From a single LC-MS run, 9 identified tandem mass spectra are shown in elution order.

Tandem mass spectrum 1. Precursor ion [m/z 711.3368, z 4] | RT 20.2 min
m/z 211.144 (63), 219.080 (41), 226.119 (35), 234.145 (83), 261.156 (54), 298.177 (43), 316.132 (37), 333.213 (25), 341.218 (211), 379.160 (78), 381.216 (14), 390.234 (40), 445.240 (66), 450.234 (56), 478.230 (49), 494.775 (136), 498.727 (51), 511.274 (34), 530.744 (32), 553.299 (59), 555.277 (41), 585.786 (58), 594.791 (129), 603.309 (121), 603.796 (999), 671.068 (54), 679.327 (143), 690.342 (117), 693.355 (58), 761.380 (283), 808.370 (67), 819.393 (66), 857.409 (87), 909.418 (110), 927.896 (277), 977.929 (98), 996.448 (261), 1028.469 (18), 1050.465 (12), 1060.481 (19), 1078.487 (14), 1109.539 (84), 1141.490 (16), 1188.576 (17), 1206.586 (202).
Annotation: y2 +NK (261.156) | y6 (603.309) | y7 +S (690.342) | y8 +A (761.380) | y9++ +K (445.240) | y10++ +V (494.775) | y24+++ (819.393) | y25+++ +N (857.409) | b18++ (927.896)
Rank 1: GSQNSSEHRPPASSTSEDVKASPSSANK (0.90)

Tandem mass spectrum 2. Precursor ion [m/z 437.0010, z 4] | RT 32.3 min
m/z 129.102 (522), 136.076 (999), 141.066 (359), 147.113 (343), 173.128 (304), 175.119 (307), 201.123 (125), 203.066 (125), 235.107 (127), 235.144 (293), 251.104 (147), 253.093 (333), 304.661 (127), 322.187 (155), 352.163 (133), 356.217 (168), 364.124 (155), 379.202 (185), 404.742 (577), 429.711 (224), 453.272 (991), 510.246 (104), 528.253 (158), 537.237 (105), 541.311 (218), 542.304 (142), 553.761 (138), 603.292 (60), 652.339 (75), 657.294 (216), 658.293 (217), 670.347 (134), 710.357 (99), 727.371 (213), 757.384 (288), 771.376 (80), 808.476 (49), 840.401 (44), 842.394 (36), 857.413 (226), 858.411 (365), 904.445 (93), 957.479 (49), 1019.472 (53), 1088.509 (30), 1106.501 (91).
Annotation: y1 +R (175.119) | y6++ (356.217) | y7 +P (808.476) | y7++ (404.742) | y8++ +P (453.272) | b6 (670.347) | b7 +G (727.371) | b6-H2O (652.339)
Rank 1: KLNEGQGLPPPPRVSR (0.90)
Looks chimeric with: GQDHVVSDFSEHGSLK/4 at m/z 436.21, with y1 (147.113) | b5 (537.237) | y5 (541.311) | y7 (757.384) | y8 (904.445) | y9 (1019.472)

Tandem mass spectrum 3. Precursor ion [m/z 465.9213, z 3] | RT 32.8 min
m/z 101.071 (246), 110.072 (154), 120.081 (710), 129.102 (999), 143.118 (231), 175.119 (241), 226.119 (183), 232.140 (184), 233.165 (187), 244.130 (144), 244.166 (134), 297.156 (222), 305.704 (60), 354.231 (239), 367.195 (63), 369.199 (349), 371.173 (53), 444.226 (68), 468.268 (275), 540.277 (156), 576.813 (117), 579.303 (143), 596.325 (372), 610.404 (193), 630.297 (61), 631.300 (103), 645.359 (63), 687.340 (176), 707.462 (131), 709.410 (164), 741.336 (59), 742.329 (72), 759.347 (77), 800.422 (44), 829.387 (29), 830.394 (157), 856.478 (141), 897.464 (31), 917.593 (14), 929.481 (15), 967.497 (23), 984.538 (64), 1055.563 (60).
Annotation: y1 +R (175.119) | y2 +G (232.140) | y3 +H (369.199) | y4 +V (468.268) | y5 +Q (596.325) | y6 +L (709.410) | y7 +F (856.478) | y8 +Q (984.538) | y10++ +PA (576.813) | b2 +KD (244.130) | b5 +PAQ (540.277) | b6 +F (687.340) | b7 +L (800.422) | y5-NH3 (579.303) | b2-H2O (226.119) | PAQ internal (297.156) | PAQF internal (444.226) | imm Q (101.071) | imm H (110.072) | imm F (120.081)
Rank 1: KDPAQFLQVHGR (0.99)

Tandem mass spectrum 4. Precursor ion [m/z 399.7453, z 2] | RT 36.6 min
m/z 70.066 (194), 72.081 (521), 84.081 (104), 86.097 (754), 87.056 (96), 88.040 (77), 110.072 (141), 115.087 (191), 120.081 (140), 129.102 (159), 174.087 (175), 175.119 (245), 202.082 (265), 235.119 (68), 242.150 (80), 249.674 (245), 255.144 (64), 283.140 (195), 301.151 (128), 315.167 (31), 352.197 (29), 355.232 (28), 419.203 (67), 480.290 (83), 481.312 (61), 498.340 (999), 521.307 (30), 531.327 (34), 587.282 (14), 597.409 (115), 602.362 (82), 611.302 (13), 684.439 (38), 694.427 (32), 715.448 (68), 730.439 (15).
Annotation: y1 +R (175.119) | y4 +PIL (498.340) | y4++ (249.674) | y5 +V (597.409) | y6 +S (684.439) | b2 +NS (202.082) | b3 +V (301.151) | y4-NH3 (481.312) | b3-H2O (283.140) | a1 (87.056) | a2 (174.087) | imm P (70.066) | imm V (72.081) | imm L/I (86.097)
Rank 1: NSVPILR (0.90)

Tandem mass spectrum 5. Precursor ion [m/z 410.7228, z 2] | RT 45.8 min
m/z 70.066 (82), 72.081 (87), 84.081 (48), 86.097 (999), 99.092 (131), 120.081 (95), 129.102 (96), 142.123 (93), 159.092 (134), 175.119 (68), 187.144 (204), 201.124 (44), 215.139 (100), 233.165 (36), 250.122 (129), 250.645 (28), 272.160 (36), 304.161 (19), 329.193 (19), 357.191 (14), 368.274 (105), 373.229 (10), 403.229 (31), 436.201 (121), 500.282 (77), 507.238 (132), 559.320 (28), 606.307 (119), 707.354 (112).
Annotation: y2 +CK (250.122) | y3 +W (436.201) | y4 +A (507.238) | y5 +V (606.307) | y6 +T (707.354) | b2 +IT (215.139) | y1-H2O (129.102) | a2 (187.144) | TV internal (201.124) | TVA internal (272.160) | VAW internal (357.191) | imm V (72.081) | imm K-NH3 (84.081) | imm L/I (86.097) | imm W (159.092)
Rank 1: ITVAWCK (0.99)

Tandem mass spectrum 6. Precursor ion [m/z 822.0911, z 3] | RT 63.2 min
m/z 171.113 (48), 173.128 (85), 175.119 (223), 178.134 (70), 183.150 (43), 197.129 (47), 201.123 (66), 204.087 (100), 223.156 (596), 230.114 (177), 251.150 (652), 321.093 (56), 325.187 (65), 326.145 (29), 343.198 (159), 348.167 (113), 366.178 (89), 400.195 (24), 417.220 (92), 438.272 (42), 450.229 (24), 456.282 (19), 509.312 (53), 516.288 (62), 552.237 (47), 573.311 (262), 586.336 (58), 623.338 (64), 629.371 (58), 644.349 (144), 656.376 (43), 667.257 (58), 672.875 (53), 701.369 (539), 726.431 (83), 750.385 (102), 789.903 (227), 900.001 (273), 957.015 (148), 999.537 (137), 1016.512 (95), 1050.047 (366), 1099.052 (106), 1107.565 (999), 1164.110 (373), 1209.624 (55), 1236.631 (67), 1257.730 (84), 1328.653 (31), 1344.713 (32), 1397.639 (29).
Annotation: y1 +R (175.119) | y5 (629.371) | y6 +P (726.431) | y11++ (656.376) | y16++ (957.015) | y18++ +GE (1050.047) | y19++ +D (1107.565) | y20++ +L (1164.110) | b2 +HL (251.150) | b3 +D (366.178) | b5 +GE (552.237) | b6 +D (667.257) | y19-NH3++ (1099.052) | b3-H2O (348.167) | a2 (223.156) | IPN internal (325.187) | PNN internal (326.145)
Rank 1: HLDGEDEPFITTNRIPNNLLR (0.90)

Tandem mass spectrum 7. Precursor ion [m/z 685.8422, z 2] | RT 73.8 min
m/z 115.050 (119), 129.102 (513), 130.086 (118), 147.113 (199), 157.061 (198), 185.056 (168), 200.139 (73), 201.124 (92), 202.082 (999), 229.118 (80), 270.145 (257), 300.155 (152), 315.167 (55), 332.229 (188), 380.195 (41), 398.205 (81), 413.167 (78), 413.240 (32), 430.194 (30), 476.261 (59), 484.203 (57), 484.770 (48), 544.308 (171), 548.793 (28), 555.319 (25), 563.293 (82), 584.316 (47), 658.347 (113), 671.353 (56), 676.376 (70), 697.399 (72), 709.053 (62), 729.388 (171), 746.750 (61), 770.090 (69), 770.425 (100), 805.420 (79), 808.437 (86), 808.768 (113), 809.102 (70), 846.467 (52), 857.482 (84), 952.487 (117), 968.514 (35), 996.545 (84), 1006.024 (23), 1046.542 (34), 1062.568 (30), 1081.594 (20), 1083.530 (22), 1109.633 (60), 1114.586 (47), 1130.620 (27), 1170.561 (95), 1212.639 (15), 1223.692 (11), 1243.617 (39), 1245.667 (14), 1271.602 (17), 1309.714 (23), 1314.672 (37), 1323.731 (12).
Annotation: y4 (476.261) | y5 +S (563.293) | y6 +L (676.376) | y7 +E (805.420) | y8 +F (952.487) | y9 +M (1083.530) | y10 +S (1170.561) | y11 +T (1271.602) | b2 +VT (201.124) | b3-H2O (270.145)
Rank 1: VTSMFELSGPFR (0.90)

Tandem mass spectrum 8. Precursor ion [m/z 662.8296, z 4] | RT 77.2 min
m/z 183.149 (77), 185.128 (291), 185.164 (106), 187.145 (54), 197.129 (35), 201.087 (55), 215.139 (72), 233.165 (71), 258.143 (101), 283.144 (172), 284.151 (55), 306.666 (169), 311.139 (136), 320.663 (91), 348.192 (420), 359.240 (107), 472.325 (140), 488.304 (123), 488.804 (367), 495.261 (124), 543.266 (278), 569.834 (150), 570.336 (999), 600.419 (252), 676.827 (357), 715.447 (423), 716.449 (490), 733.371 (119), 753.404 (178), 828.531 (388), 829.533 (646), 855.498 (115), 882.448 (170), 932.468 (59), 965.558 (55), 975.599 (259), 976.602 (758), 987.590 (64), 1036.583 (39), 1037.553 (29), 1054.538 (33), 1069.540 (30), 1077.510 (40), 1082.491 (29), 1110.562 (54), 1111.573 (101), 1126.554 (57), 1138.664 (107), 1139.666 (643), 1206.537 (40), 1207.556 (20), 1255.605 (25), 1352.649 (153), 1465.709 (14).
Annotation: y7 (932.468) | y8 +H (1069.540) | y9 +G (1126.554) | y10 +E (1255.605) | y11 +P (1352.649) | y11++ (676.827) | y12++ +L (733.371) | b4 (543.266) | b5++ +P (320.663) | b6 +L (753.404) | b7 +E (882.448) | b9 +TA (1054.538) | y2-H2O (258.143)
Rank 1: AREWPLETAELPEGHLEDWLEK (0.99)

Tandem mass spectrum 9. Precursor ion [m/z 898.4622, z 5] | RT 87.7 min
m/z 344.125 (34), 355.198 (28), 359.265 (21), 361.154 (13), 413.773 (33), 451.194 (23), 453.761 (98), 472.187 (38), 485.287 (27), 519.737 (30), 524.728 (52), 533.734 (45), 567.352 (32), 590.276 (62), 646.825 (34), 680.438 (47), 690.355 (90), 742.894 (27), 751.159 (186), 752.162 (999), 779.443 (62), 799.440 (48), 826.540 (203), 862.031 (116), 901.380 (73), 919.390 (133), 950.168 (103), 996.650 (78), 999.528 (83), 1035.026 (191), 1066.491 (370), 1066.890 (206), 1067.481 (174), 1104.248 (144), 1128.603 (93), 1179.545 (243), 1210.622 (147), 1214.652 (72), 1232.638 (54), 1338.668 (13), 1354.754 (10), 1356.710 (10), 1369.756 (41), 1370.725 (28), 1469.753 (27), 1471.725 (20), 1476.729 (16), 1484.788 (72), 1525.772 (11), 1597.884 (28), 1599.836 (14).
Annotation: y3 +VIK (359.265) | y7 (826.540) | y7++ (413.773) | y9 +GL (996.650) | y12 +DEE (1369.756) | y13 +D (1484.788) | y13++ (742.894) | y14 +L (1597.884) | y14++ (799.440) | y18++ (1035.026) | y18+++ (690.355) | b9 (919.390) | b10++ +F (533.734) | b11 +L (1179.545) | b11++ (590.276) | b12++ +L (646.825) | b22++ (1210.622) | b9-H2O (901.380) | b9-H2O++ (451.194) | b10-H2O++ (524.728) | b14-H2O (1476.729) | PMD internal (344.125) | PEK internal (355.198) | PMDQ internal (472.187) | PEKLV internal (567.352) | PEKLVI internal (680.438)
Rank 1: ALDRCSEGSFLLTTFPRPVTVEPMDQLDDEEGLPEKLVIK (0.90)

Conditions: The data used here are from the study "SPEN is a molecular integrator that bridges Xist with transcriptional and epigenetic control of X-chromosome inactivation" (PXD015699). The sample derives from Mus musculus. Conditions of this sample: material: nuclear extract; extract: GFP-trap immunoprecipitate. Protein digestion was performed with trypsin. Note that the data were acquired on Q Exactive HF-X with HCD fragmentation.